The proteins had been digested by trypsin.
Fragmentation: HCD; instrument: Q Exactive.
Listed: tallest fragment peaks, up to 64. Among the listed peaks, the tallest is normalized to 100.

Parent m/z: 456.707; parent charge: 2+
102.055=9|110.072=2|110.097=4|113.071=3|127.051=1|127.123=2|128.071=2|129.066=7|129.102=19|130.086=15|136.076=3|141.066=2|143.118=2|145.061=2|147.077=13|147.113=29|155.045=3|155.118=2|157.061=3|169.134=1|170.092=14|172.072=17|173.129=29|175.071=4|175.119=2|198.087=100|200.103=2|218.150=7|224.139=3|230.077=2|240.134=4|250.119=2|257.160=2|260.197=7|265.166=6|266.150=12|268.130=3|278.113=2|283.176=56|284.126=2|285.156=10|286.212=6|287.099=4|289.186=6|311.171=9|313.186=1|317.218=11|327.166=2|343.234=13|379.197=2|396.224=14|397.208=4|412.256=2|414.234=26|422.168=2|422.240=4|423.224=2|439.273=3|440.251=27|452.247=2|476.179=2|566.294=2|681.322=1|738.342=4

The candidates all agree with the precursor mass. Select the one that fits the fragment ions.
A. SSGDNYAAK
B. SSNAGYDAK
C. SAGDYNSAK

A
Matched b and y ions per candidate: 8 for A, 4 for B and 2 for C.

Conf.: confident, 99%
Peak annotations:
* 129.10 = y(1)-H2O
* 130.09 = y(1)-NH3
* 136.08 = imm Y
* 147.08 = a(2)
* 147.11 = y(1)
* 157.06 = b(2)-H2O
* 175.07 = b(2)
* 218.15 = y(2)
* 289.19 = y(3)
* 452.25 = y(4)
* 566.29 = y(5)
* 681.32 = y(6)
* 738.34 = y(7)